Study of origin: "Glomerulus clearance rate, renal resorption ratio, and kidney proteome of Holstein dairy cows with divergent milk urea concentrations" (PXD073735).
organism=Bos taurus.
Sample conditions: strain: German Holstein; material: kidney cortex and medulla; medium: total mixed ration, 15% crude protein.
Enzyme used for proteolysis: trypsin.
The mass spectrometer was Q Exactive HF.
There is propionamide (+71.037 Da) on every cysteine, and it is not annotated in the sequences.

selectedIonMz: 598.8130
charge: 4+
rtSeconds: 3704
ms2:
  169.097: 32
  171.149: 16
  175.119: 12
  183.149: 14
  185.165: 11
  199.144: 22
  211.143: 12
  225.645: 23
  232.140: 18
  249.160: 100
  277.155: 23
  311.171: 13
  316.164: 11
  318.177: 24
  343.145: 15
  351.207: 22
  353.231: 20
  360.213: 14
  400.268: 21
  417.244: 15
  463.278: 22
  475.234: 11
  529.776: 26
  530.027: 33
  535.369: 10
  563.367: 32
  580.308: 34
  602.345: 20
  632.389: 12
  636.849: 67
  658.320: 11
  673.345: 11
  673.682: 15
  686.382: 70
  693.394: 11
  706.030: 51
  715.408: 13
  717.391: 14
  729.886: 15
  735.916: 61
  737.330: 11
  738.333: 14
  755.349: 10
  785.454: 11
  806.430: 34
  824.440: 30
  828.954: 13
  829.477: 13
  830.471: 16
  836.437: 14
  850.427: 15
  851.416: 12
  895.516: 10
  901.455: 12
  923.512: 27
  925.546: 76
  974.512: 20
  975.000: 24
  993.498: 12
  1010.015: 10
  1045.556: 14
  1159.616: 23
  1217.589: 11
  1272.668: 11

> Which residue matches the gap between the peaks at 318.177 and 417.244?
Difference 99.067, in line with valine (V) (residue mass 99.068).

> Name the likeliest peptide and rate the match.
1. YLPAFENVLKSHGQDYLVGNK (confidence 0.98)

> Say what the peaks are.
249.160 a2, 277.155 b2, 316.164 int(PAF), 318.177 y3, 417.244 y4, 529.776 y19^4, 530.027 y19^4 13C, 658.320 int(PAFENV), 673.345 y12^2, 673.682 y18^3, 693.394 y6, 706.030 y19^3, 729.886 y13^2, 836.437 y15^2, 850.427 b15^2, 993.498 y9, 1010.015 y18^2, 1217.589 y11